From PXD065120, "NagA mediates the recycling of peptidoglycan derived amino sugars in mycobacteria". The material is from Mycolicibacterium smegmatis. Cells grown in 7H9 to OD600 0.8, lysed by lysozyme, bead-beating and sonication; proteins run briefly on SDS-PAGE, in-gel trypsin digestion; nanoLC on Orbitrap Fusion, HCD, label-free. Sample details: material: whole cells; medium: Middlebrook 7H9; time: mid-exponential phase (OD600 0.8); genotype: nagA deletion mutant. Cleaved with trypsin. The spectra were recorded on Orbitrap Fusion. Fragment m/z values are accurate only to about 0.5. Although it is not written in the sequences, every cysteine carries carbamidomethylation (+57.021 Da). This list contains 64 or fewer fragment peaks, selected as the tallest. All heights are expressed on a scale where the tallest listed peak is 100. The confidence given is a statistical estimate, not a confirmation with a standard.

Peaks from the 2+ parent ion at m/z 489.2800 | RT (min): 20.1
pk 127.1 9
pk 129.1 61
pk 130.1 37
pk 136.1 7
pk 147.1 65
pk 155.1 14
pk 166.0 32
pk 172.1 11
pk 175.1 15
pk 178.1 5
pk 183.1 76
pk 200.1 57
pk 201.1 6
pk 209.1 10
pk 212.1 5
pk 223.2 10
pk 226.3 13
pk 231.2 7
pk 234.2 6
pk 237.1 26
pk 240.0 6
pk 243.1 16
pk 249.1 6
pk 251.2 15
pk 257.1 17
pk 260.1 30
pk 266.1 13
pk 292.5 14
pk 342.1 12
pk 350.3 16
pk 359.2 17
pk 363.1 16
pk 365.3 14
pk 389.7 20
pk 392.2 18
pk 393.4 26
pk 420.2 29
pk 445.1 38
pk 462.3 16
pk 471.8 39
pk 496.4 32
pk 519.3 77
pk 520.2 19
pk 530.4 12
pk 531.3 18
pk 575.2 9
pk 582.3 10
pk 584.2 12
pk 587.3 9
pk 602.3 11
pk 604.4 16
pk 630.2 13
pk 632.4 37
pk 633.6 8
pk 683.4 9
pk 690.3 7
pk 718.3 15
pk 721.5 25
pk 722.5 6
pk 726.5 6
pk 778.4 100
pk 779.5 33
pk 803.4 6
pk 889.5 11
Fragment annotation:
147.1 → y1 +K
260.1 → y2 +I
359.2 → y3 +V
496.4 → y4 +H
721.5 → y6 +PQ
778.4 → y7 +G
200.1 → b2 +AQ
257.1 → b3 +G
718.3 → b7
129.1 → y1-H2O
243.1 → y2-NH3
183.1 → b2-NH3
240.0 → b3-NH3
602.3 → b6-NH3
172.1 → a2
690.3 → a7
803.4 → a8
722.5 → y6 iso1
779.5 → y7 iso1
Putative IDs:
#1 AQGPQHVIK, secure, 99%
Intensity explained: 44%
Backbone bonds with an ion: 6 of 8
Source protein: Geranylgeranyl reductase (MSMEI_0998, I7G7T9)
Measured neutral mass: 976.545 Da